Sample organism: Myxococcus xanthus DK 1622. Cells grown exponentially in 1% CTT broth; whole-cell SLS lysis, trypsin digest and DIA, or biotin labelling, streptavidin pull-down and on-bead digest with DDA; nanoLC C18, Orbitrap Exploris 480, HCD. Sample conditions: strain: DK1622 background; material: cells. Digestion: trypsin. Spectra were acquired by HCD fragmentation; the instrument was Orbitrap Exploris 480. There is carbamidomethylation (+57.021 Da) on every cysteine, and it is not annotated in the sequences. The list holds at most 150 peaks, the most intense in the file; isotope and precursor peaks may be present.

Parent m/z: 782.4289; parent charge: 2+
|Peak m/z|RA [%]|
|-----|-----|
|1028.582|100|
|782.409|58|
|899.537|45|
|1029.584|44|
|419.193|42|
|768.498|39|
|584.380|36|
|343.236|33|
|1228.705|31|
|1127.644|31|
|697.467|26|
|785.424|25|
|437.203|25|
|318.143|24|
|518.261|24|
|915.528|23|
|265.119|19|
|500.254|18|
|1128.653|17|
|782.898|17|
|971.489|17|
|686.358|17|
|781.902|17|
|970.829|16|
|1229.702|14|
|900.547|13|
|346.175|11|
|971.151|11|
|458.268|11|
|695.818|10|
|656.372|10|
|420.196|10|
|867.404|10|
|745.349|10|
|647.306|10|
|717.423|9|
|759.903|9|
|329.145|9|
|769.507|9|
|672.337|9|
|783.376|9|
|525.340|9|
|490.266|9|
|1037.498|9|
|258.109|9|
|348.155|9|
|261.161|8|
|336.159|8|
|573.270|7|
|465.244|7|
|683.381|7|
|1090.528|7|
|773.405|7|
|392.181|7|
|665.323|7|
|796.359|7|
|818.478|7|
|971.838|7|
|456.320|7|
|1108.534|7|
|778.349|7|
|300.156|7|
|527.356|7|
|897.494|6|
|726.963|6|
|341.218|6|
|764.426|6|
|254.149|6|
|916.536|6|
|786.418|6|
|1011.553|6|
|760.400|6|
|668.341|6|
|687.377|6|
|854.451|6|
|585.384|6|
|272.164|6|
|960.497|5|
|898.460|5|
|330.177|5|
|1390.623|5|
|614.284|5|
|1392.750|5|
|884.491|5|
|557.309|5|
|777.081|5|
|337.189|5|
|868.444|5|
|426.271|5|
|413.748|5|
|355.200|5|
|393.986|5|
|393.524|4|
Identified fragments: internal-TY 265.119, b3-H2O 318.143, b3 336.159, internal-GALV 341.218, y3 343.236, b4-H2O 419.193, b4-H2O isotope 420.196, b4 437.203, y4 456.320, b5-H2O 518.261, y5 527.356, y6 584.380, y6 isotope 585.384, b6-H2O 647.306, b6 665.323, y13-H2O 2+ 687.377, y7 697.467, y8 768.498, y8 isotope 769.507, b7-H2O 778.349, b7 796.359, b8 867.404, y9 899.537, y9 isotope 900.547, y10-NH3 1011.553, y10 1028.582, y10 isotope 1029.584, b10 1037.498, b11-H2O 1090.528, b11 1108.534, y11 1127.644, y11 isotope 1128.653, y12 1228.705, y12 isotope 1229.702
Call: ATYTVEMALGALVPK
Probability: 99%
Modifications: none
Theoretical neutral mass: 1562.8378 Da
Precursor mass error: +3.5 ppm
From protein: Cyclase/dehydrase (MXAN_4454, Q1D3Z8)
Stretches of unproven order: A1-Y3, V13-K15